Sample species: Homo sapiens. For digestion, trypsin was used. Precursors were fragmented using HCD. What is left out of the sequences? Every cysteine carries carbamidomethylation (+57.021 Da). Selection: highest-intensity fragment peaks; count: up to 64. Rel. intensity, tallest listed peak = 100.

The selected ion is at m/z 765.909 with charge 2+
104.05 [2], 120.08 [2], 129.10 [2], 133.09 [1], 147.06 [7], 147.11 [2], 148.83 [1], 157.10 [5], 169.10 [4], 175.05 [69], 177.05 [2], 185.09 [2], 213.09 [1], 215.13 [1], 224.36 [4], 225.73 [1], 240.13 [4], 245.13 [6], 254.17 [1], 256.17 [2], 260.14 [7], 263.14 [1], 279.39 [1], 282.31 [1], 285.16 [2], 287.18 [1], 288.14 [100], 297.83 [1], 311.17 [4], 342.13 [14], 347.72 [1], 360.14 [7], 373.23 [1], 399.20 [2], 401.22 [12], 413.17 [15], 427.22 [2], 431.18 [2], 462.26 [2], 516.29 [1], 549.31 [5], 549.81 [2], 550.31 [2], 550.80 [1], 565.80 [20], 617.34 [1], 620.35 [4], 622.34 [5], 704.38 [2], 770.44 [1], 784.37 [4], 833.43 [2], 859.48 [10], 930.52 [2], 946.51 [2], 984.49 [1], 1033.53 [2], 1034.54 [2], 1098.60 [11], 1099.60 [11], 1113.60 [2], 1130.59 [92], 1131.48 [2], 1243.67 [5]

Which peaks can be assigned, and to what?
immonium M at 104.05, y1-H2O+ at 129.10, a1+ at 147.06, y1+ at 147.11, PS-CO internal at 157.10, b1+ at 175.05, PS internal at 185.09, a2+ at 260.14, b2+ at 288.14, a3+ at 373.23, b3+ at 401.22, PSLE internal at 427.22, y4+ at 462.26, y10++ at 565.80, y11++ at 622.34, y6+ at 704.38, y7+ at 833.43, y8+ at 946.51, y9+ at 1033.53, y9+ 13C at 1034.54, y10+ at 1130.59, y11+ at 1243.67

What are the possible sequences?
[+43.0058]-MIIPSLEELDSLK [0.99]

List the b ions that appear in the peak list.
b1, b2 and b3.

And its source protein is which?
Nucleolar and spindle-associated protein 1 (NUSAP1, Q9BXS6), residues 1 to 13.

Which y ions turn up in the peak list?
y1, y4, y6, y7, y8, y9, y10 and y11.